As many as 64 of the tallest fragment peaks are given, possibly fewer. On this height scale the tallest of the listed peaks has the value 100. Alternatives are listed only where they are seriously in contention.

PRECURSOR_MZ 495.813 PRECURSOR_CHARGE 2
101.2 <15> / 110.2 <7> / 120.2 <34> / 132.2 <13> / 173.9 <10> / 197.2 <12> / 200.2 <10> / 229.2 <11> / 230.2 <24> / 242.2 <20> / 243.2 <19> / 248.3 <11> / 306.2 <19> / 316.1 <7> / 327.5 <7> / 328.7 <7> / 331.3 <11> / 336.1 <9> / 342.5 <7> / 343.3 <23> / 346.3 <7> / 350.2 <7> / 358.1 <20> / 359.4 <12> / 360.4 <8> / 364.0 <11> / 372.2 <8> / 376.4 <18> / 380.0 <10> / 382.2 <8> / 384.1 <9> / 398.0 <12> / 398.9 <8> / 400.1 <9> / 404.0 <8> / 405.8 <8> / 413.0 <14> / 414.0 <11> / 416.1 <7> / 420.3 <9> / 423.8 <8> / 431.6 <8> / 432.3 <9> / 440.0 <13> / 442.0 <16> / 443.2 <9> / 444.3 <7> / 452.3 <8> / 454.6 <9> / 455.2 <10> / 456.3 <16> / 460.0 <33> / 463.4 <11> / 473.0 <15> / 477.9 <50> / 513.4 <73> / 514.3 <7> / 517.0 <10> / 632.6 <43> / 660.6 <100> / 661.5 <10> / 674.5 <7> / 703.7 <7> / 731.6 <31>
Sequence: [TMT6plex]-LIGFAQL
Conf.: 0.98
Mods: a TMT 6/10/11-plex tag on the N-terminus
Molecular formula: C45[13C]4H80N9[15N]O11
Explained intensity: 34%
Bond coverage: 6 of 6
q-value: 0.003
Measured neutral mass: 989.611 Da
Residues whose order the peaks leave open: none
Fragment assignments:
y1 132.2
y3 331.3
b1 343.3
b2 456.3
b3 513.4
b4 660.6
b5 731.6
y2-H2O 242.2
imm. F 120.2
b3 iso1 514.3
b4 iso1 661.5

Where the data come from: The sample was obtained from Homo sapiens. Digest: trypsin. Fragmentation by HCD; spectra measured on Orbitrap Fusion. MS2 resolution: low (0.5 m/z tolerance).